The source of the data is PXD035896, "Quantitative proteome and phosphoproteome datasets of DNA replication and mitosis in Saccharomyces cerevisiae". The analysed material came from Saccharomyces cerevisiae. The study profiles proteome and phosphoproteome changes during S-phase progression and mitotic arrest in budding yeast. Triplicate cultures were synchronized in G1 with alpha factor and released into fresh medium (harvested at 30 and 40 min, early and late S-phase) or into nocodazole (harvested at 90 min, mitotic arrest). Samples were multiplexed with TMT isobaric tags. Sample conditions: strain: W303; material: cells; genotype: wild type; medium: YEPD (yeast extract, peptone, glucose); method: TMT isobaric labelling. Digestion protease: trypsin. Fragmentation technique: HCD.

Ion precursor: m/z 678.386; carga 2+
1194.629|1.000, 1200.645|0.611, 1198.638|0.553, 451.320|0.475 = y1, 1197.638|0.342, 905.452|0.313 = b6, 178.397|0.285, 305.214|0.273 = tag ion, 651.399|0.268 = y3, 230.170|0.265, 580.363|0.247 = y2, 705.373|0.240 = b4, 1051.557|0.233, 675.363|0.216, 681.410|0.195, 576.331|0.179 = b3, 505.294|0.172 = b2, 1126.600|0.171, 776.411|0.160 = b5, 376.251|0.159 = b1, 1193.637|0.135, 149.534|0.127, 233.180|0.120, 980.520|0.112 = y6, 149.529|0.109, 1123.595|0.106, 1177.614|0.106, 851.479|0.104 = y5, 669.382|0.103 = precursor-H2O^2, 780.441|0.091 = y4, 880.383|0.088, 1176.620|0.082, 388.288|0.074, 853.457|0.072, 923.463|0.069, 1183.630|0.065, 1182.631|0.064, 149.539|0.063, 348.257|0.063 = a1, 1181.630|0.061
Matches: {"(+304.21)-AEAEAEK(+304.21)": "99%"}
Modified residues: a TMTpro tag on the N-terminus and a TMTpro tag on K7
Molecular formula: C46[13C]14H100N10[15N]4O20
Monoisotopic mass: 1354.7589 Da
Backbone bonds with an ion: 6 of 6
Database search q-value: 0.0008
Precursor neutral mass: 1354.757 Da